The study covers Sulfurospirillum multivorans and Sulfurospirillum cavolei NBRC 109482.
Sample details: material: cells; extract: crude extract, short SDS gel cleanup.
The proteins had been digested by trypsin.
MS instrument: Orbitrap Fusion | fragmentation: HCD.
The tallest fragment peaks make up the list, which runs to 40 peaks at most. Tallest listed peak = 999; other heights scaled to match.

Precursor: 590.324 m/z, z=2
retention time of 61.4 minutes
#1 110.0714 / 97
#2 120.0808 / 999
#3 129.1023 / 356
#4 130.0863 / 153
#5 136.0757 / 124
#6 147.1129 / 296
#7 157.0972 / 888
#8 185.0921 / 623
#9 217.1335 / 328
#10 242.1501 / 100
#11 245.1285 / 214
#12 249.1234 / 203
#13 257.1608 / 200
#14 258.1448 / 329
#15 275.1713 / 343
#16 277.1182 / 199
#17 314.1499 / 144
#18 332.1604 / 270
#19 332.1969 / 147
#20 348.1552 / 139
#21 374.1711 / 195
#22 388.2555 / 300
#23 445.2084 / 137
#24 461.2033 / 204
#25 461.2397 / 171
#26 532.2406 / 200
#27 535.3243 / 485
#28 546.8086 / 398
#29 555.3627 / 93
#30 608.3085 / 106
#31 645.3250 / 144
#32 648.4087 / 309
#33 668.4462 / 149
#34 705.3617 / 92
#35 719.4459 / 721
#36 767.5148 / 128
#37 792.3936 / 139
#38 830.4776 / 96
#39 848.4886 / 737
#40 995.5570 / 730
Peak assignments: 120.0808: immonium F, 129.1023: y_1-H2O, 130.0863: y_1-NH3, 147.1129: y_1, 157.0972: a_2, 185.0921: b_2, 217.1335: internal PF-CO, 242.1501: internal IQ, 245.1285: internal PF, 249.1234: internal FE-CO, 257.1608: y_2-H2O, 258.1448: y_2-NH3, 275.1713: y_2, 277.1182: internal FE, 314.1499: b_3-H2O, 332.1604: b_3, 332.1969: internal AIF, 348.1552: internal FEA, 374.1711: internal PFE, 388.2555: y_3, 445.2084: internal PFEA, 461.2033: b_4, 461.2397: internal FEAI, 532.2406: b_5, 535.3243: y_4, 546.8086: y_9²⁺, 645.3250: b_6, 648.4087: y_5, 705.3617: internal PFEAIF, 719.4459: y_6, 792.3936: b_7, 830.4776: y_7-H2O, 848.4886: y_7, 995.5570: y_8
Leading candidate: SPFEAIFIQK
Confidence in the match: secure, 99%
Lower-ranked matches: n/a
Matched intensity: 94% | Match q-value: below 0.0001 | Organism: Sulfurospirillum multivorans | Observed mass: 1178.633 Da | Stretches of unproven order: none